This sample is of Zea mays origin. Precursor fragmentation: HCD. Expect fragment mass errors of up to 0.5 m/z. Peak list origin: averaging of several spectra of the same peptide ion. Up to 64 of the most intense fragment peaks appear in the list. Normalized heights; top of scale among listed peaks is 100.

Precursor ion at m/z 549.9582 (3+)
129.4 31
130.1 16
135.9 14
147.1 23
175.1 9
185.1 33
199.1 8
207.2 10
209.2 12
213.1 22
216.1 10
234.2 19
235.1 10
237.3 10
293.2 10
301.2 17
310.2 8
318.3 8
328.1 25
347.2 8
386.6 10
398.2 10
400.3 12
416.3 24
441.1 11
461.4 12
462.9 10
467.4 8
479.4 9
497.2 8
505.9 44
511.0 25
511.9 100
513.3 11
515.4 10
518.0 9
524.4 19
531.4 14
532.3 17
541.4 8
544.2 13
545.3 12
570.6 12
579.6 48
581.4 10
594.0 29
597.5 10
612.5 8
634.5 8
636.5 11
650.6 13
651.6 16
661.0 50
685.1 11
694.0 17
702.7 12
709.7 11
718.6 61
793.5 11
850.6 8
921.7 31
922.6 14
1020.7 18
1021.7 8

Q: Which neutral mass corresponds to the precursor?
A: Subtract 1.00728 from the m/z and multiply the result by 3: 1646.853 Da.

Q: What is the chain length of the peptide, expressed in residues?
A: A total of 14 residues.

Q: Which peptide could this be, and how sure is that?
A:
1. DPDYHVALRPHLSK - 0.99

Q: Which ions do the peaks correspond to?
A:
130.1  y1-NH3
147.1  y1
185.1  a2
213.1  b2
216.1  y2-H2O
234.2  y2
310.2  b3-H2O
328.1  b3
347.2  y3
461.4  y8++
467.4  y4-NH3
511.0  y9++
511.9  y13+++
544.2  prec-H2O+++
579.6  y10++
581.4  y5
651.6  b11++
661.0  y11++
718.6  y12++
850.6  y7
921.7  y8
922.6  y8 isotope
1020.7  y9
1021.7  y9 isotope

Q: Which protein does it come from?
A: Phosphoenolpyruvate carboxylase 2 (PEP4, P51059), residues 910 to 923.

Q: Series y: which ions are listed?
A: y1, y2, y3, y5, y7, y8, y9, y10, y11, y12 and y13.

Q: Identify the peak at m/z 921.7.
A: Ion y8 is the peak at m/z 921.7: the last 8 residues (ALRPHLSK), charge 1+.